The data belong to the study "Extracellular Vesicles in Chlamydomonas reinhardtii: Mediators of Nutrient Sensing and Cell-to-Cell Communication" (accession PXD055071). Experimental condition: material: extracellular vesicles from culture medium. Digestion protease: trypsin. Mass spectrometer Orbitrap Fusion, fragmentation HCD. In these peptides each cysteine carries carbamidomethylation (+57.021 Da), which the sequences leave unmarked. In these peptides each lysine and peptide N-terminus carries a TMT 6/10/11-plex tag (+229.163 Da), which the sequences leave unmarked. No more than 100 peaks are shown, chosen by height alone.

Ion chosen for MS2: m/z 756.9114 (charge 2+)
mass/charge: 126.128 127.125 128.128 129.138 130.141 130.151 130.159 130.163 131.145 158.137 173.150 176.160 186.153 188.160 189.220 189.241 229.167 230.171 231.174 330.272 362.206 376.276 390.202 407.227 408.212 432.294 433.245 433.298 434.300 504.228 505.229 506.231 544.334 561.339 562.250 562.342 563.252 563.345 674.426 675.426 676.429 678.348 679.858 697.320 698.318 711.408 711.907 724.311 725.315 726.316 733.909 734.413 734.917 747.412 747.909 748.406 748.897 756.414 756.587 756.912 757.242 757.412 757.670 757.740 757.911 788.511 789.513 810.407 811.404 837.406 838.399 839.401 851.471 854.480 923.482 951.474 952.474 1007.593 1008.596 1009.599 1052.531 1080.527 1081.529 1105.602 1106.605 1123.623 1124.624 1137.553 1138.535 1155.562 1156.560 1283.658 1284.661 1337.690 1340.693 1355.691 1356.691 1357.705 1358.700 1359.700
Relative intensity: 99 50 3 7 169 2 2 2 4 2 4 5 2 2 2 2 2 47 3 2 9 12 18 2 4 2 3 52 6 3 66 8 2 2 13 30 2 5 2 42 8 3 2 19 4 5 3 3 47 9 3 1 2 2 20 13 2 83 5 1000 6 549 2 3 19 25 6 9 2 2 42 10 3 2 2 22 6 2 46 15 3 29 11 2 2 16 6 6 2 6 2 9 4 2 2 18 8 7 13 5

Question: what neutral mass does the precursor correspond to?
Using (m/z − 1.00728) × 2, the mass is 1511.808 Da.

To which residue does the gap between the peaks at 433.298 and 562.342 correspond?
Here the gap is 129.044, a match for glutamate (E) with its residue mass of 129.043.

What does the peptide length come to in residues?
9 amino acid residues.

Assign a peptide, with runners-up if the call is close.
1. CDGYILEGK | 99%

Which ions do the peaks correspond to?
126.128: reporter ion | 127.125: reporter ion | 128.128: reporter ion | 129.138: reporter ion | 130.141: reporter ion | 131.145: reporter ion | 230.171: intact tag | 231.174: intact tag+i | 362.206: a1 | 376.276: y1 | 390.202: b1 | 433.298: y2 | 434.300: y2+i | 505.229: b2 | 506.231: b2+i | 544.334: y3-H2O | 562.250: b3 | 562.342: y3 | 563.252: b3+i | 563.345: y3+i | 675.426: y4 | 676.429: y4+i | 697.320: a4 | 698.318: a4+i | 725.315: b4 | 726.316: b4+i | 747.909: p-H2O²⁺ | 748.406: p-H2O²⁺+i | 756.912: p²⁺ | 757.412: p²⁺+i | 757.911: p²⁺+2i | 788.511: y5 | 789.513: y5+i | 810.407: a5 | 811.404: a5+i | 838.399: b5 | 839.401: b5+i | 1008.596: y7 | 1009.599: y7+i | 1052.531: a7 | 1080.527: b7 | 1081.529: b7+i | 1105.602: y8-H2O | 1106.605: y8-H2O+i | 1123.623: y8 | 1124.624: y8+i | 1137.553: b8

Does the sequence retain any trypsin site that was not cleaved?
It has none.

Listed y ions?
y1, y2, y3, y4, y5, y7 and y8.

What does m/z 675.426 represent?
The peak at m/z 675.426 is assigned to y4, which represents the last 4 residues (LEGK), charge 1+.